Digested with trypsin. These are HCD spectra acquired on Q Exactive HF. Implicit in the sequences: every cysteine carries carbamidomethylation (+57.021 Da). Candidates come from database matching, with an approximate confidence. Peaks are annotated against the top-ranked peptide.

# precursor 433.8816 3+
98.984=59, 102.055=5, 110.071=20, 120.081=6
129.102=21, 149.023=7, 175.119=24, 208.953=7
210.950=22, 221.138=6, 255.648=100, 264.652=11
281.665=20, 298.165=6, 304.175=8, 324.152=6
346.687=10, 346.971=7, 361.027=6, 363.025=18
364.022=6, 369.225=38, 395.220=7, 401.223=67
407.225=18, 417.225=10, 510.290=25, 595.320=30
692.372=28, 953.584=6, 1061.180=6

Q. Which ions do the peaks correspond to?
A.
175.119	y1
369.225	y3
595.320	y5
298.165	y5^2
692.372	y6
346.687	y6^2
221.138	b4^2
510.290	b5-H3PO4
255.648	b5-H3PO4^2
304.175	b6-H3PO4^2
417.225	b8-H3PO4^2
401.223	precursor-H3PO4^3
102.055	immonium E

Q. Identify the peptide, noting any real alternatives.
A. RRGAS[Phospho]PPEPPR, confident

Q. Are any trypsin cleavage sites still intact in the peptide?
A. n = 2; after R1 and R2.